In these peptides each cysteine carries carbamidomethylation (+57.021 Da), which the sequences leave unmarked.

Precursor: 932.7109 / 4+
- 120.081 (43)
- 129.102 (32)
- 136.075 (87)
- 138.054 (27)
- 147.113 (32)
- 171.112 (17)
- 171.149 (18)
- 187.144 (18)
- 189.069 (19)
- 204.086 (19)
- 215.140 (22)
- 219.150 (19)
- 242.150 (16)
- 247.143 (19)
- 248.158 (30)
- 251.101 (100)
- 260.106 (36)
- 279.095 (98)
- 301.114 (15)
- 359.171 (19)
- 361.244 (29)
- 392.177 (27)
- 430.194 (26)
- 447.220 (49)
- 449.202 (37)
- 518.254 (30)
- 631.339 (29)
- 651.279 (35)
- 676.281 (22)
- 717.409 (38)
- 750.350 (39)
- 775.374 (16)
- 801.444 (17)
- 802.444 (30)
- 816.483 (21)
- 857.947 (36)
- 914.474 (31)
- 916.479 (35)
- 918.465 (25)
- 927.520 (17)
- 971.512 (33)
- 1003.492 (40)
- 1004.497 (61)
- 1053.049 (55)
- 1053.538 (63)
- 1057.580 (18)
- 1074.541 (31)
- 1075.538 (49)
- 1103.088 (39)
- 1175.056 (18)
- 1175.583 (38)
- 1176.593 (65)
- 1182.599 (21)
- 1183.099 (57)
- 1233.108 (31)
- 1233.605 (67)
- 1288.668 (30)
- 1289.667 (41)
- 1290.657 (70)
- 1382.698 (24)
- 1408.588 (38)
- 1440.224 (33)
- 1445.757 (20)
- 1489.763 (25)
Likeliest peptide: DYIGMAVVDGQ(+0.98)LTCVYNLGDREAELQVDQILTK
ID confidence: tentative
Competing matches: DYIGMAVVDGQLTCVYN(+0.98)LGDREAELQVDQILTK (speculative)
These differ only in where the modification sits.
Neutral mass: 3726.814 Da
Peak labels for the leading candidate: y1-H2O = 129.10; imm(Y) = 136.08; y1 = 147.11; y2 = 248.16; a2 = 251.10; internal GMA = 260.11; b2 = 279.10; y3 = 361.24; b3 = 392.18; b4 = 449.20; b6 = 651.28; y6 = 717.41; b7 = 750.35; y7 = 816.48; y15^2 = 857.95; y8-NH3 = 927.52; y17^2 = 971.51; y18^2 = 1053.05; y20^2 = 1182.60; y20^2+i = 1183.10; y21^2 = 1233.11; y21^2+i = 1233.61; y22^2 = 1289.67; y24^2 = 1382.70; y25^2 = 1440.22; y26^2 = 1489.76

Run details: Organism of origin: Homo sapiens. The sample: material: integrin adhesion complexes from keratinocytes; time: 72 h culture; extract: DTBP-crosslinked integrin adhesion complex isolation, in-gel trypsin digestion. Digestion: trypsin. Data acquired on Q Exactive HF.